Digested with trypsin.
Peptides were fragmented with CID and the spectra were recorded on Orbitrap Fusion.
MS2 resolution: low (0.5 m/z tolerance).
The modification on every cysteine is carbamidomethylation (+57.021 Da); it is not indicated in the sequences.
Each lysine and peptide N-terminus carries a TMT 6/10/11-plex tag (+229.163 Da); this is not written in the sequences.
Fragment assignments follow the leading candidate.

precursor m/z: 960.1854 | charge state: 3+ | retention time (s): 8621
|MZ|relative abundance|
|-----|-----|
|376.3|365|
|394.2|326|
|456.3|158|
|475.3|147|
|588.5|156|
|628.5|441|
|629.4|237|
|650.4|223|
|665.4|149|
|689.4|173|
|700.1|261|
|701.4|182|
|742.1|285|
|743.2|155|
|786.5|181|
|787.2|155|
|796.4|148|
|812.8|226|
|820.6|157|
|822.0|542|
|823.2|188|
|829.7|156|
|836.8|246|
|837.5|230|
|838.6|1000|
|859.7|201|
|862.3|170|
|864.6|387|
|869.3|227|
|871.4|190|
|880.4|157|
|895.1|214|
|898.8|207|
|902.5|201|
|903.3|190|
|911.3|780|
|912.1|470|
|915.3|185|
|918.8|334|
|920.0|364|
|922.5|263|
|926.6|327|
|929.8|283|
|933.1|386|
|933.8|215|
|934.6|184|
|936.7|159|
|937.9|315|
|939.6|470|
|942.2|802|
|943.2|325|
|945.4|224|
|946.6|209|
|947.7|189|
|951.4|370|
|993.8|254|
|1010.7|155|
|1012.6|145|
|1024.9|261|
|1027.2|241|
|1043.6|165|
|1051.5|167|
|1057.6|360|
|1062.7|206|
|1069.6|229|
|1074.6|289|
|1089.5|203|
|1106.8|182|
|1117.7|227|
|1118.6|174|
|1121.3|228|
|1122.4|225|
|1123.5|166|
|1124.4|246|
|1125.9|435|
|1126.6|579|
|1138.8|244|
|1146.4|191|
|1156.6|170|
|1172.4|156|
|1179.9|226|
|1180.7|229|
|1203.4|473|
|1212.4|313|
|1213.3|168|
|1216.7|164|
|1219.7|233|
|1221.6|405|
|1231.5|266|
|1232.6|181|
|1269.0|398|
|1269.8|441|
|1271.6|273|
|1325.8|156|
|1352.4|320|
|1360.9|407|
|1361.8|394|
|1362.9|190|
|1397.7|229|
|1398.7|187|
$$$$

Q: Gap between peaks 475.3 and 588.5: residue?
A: Observed difference: 113.2. Matching residue: leucine or isoleucine (L/I). Residue mass: 113.1.

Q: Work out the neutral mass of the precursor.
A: Neutral mass = 3 × (m/z − 1.00728) = 2877.534 Da.

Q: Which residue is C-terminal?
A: Lysine, written K.

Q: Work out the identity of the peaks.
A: 376.3 [y_1 +K] | 475.3 [y_2 +V] | 588.5 [y_3 +I] | 701.4 [y_4 +I] | 1074.6 [y_7 +DEE] | 1012.6 [y_15++] | 1069.6 [y_16++ +N] | 1125.9 [y_17++ +I] | 1212.4 [y_19++ +GD] | 1269.0 [y_20++ +L] | 456.3 [b_2 +IL] | 628.5 [b_4 +GD] | 1057.6 [b_8] | 1089.5 [b_17++] | 1146.4 [b_18++ +I] | 837.5 [b_6-H2O] | 629.4 [b_4 M+1]

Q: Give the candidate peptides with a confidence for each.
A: ILGDINSDFTRVDEDEEIIVK (very strong)

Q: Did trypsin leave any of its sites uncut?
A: missed=1; after R11.

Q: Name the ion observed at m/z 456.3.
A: Ion: b_2. m/z: 456.3. Corresponds to the first 2 residues (IL), charge 1+.

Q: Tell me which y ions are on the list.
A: y1, y2, y3, y4, y7, y15, y16, y17, y19 and y20.

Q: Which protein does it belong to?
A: Vacuolar fusion protein CCZ1 homolog (CCZ1, P86791), residues 412 to 432.